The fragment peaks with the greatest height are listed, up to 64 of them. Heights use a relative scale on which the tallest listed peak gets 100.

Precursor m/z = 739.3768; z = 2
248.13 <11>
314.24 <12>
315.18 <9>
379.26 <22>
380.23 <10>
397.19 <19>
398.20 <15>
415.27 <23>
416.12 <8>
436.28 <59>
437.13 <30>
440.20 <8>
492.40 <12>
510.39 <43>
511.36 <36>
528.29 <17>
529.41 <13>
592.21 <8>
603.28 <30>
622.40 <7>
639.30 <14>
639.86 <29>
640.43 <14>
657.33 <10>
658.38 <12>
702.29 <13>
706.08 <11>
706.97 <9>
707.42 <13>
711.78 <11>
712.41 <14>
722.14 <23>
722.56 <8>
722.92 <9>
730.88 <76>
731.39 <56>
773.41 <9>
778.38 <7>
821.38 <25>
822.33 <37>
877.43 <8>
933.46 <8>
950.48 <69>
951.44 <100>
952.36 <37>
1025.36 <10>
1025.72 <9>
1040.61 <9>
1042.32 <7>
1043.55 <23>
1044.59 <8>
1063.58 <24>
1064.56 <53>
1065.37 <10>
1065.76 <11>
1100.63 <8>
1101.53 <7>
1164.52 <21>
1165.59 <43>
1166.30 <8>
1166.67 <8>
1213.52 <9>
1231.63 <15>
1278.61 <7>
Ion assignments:
y9	950.48
y4	436.28
b5-H2O	510.39
y8	821.38
y10	1063.58
b4	415.27
y3	379.26
y11	1164.52
b4-H2O	397.19
b5	528.29
y12²⁺ or b6-H2O	639.30
b3	314.24
y2	248.13
b6	657.33
b12-NH3	1213.52
y9-NH3	933.46
b4 13C	416.12
y6	592.21
Proposed peptides:
#1 SLLTIEDNGVGMTK - 99%
Mods: none
Elemental formula: C62H108N16O23S
Monoisotopic mass: 1476.7494 Da
Residues the ladder does not order: S1-L3, D7-N8, G9-V10, T13-K14

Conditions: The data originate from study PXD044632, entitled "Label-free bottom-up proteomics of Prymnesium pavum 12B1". The sample is from Prymnesium parvum. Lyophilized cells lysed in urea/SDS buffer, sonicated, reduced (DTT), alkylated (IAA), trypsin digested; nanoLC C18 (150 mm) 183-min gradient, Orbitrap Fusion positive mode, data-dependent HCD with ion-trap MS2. Sample conditions: strain: 12B1; material: lyophilized cell pellet; extract: tryptic peptides (urea/SDS lysate). Digestion: trypsin. Precursors were fragmented using CID; instrument: Orbitrap Fusion. Fragment tolerance: 0.5 m/z.